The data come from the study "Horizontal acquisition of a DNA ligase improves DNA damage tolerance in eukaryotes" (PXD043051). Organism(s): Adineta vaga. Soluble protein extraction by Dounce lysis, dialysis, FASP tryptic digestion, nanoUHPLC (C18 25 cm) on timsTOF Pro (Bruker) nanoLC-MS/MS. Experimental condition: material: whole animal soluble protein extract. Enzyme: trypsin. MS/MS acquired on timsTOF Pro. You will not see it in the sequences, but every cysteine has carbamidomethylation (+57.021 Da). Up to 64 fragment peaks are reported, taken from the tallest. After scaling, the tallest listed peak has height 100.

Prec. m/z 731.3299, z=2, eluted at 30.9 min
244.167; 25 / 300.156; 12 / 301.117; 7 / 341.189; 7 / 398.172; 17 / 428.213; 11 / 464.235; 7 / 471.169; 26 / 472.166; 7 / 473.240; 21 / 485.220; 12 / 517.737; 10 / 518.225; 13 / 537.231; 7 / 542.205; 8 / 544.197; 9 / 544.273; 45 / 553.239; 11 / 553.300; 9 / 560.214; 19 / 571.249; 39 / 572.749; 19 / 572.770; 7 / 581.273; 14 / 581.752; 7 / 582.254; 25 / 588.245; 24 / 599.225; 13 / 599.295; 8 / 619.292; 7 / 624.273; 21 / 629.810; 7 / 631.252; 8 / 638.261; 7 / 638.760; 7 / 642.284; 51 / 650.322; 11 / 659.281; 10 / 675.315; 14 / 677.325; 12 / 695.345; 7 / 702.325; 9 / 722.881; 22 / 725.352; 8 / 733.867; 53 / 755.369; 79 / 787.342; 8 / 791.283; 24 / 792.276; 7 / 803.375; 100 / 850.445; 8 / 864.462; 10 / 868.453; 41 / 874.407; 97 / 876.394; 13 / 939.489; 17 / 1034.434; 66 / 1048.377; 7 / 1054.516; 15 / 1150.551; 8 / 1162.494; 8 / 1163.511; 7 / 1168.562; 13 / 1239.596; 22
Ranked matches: {"GIEQCAAGMANDPK": 0.99}
Mods: only the fixed ones; Mass error: +4.4 ppm; Backbone bonds with an ion: 8 of 13; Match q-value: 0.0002; Measured neutral mass: 1460.645 Da
Assigned peaks:
y2 244.167
b3 300.156
internal AND 301.117
b4 428.213
y4 473.240
y5 544.273
y11-H2O++ 572.749
y11++ 581.752
b5 588.245
b6 659.281
y6 675.315
b8 787.342
y8 803.375
y9 874.407
y10 1034.434
y11 1162.494